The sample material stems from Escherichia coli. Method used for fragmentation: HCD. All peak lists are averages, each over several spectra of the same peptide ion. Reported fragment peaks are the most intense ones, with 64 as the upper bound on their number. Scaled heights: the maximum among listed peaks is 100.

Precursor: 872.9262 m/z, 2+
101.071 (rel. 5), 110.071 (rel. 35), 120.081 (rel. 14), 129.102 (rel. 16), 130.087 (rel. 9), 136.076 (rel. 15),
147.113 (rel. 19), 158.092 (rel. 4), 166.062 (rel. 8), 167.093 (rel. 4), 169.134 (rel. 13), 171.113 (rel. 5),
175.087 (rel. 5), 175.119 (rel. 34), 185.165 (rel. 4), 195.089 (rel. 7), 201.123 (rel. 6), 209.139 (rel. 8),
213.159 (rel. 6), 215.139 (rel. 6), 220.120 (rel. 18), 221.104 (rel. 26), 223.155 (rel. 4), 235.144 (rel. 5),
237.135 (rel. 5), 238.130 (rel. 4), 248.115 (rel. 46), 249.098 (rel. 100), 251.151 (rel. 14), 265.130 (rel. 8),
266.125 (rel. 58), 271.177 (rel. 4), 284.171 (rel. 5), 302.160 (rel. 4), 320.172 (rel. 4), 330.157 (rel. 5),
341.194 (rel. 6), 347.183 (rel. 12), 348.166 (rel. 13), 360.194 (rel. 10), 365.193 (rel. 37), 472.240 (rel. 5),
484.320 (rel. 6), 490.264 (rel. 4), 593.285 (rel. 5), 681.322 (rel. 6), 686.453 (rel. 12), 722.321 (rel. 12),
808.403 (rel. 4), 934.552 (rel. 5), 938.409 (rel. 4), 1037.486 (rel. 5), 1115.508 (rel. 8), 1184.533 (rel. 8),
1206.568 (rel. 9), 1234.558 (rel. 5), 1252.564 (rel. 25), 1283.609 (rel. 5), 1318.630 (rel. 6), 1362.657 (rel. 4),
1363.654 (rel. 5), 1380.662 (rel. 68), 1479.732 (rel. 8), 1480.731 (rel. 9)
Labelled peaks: 593.285 = y5; 722.321 = y6; 938.409 = y8; 1184.533 = y10; 1380.662 = y12; 1479.732 = y13; 266.125 = b2; 365.193 = b3; 1283.609 = b11; 1362.657 = y12-H2O; 248.115 = b2-H2O; 249.098 = b2-NH3; 347.183 = b3-H2O; 348.166 = b3-NH3; 101.071 = a1; 238.130 = a2; 167.093 = int. GH-CO; 195.089 = int. GH; 201.123 = int. VT; 209.139 = int. HV-CO; 237.135 = int. HV; 110.071 = H immonium; 120.081 = F immonium; 1363.654 = y12-H2O isotope; 1480.731 = y13 isotope
Call: QHVPVFVTDEMVGHK plus a sodium ion in place of a proton (+21.982 Da), site not determined
Confidence: almost certain
Protein: Small ribosomal subunit protein uS19 (rpsS, P0A7U3); Residues: 56-70; Species: Escherichia coli